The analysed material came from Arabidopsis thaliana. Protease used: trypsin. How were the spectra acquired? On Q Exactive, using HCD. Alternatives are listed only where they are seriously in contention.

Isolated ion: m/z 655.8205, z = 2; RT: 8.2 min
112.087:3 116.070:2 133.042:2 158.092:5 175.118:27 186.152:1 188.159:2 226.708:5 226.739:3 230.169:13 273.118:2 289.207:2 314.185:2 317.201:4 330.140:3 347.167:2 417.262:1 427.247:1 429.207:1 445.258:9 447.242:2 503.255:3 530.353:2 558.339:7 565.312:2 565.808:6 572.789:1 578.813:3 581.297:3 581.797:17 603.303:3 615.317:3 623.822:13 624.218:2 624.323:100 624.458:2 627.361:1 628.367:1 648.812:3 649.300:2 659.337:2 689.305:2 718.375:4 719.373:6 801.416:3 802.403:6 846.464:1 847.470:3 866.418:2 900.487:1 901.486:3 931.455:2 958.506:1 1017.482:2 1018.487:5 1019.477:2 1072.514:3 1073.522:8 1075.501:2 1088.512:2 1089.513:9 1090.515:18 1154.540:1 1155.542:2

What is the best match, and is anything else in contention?
(+229.16)-SQIC(+57.02)M(+15.99)VGDR (confident)

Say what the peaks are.
112.087: R-NH3 immonium, 133.042: C(cam) immonium, 158.092: y_1-NH3, 175.118: y_1, 230.169: intact tag, 273.118: y_2-NH3, 289.207: a_1, 317.201: b_1, 330.140: y_3-NH3, 347.167: y_3, 417.262: a_2, 427.247: b_2-H2O, 429.207: y_4-NH3, 445.258: b_2, 530.353: a_3, 558.339: b_3, 623.822: p-CH4SO^2+, 689.305: y_6-CH4SO, 718.375: b_4, 801.416: b_5-CH4SO, 900.487: b_6-CH4SO, 1072.514: b_8-CH4SO

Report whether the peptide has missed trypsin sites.
Zero.

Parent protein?
Phosphoglycolate phosphatase 1B, chloroplastic (PGLP1B, P0DKC4), residues 299 to 307; number of other genes with the same peptide: 2.